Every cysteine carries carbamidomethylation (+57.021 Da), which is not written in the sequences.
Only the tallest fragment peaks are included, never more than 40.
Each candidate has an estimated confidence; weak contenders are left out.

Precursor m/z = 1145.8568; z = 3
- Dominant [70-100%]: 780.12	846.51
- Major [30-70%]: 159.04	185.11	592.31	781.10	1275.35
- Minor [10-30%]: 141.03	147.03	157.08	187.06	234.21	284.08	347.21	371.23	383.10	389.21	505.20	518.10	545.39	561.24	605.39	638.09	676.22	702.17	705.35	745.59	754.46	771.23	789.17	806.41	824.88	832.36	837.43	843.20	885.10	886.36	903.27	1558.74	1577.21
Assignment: GEPSPTW[Trp->Kynurenin]ESNITEKDSDPADGEGPETLSSALSK
P(correct): 30%
Runners-up: something else [70%]
Fragment annotation: {"780.12": "y_16^2", "592.31": "y_6", "159.04": "a_2", "705.35": "y_7", "147.03": "y_1", "187.06": "b_2", "234.21": "y_2", "284.08": "b_3", "371.23": "b_4", "347.21": "y_3", "505.20": "y_5", "837.43": "y_17^2", "745.59": "y_22^3", "1558.74": "y_16", "1577.21": "y_30^2", "806.41": "y_8", "545.39": "y_11^2 or b_10^2"}

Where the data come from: Proteins were cut into peptides with trypsin. The spectra were recorded with HCD fragmentation. Fragment m/z values are accurate only to about 0.5.